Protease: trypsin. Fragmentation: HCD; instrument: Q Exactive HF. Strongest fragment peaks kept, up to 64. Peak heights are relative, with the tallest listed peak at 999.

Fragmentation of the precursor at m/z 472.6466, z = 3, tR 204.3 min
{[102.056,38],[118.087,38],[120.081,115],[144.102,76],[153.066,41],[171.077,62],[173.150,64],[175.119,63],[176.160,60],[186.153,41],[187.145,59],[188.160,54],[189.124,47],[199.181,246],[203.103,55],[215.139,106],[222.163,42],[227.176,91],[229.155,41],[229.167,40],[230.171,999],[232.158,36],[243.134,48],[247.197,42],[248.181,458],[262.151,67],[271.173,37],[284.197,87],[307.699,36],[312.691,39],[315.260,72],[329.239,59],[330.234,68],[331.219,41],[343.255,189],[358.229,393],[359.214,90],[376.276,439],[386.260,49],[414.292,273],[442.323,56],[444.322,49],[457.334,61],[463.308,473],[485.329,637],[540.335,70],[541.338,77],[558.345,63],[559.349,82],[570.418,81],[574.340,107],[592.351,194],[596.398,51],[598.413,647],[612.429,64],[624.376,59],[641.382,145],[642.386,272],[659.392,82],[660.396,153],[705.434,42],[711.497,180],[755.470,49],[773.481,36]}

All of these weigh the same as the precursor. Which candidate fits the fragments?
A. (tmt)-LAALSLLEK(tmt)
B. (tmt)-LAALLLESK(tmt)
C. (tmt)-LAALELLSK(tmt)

Answer: B
Matched b and y ions by option: 5 for A, 10 for B and 7 for C.

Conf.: very high
Fragment ions:
m/z 102.056: immonium E
m/z 230.171: whole tag
m/z 232.158: y2^2
m/z 315.260: a1
m/z 343.255: b1
m/z 376.276: y1
m/z 414.292: b2
m/z 457.334: a3
m/z 463.308: y2
m/z 485.329: b3
m/z 570.418: a4
m/z 574.340: y3-18
m/z 592.351: y3
m/z 598.413: b4
m/z 705.434: y4
m/z 711.497: b5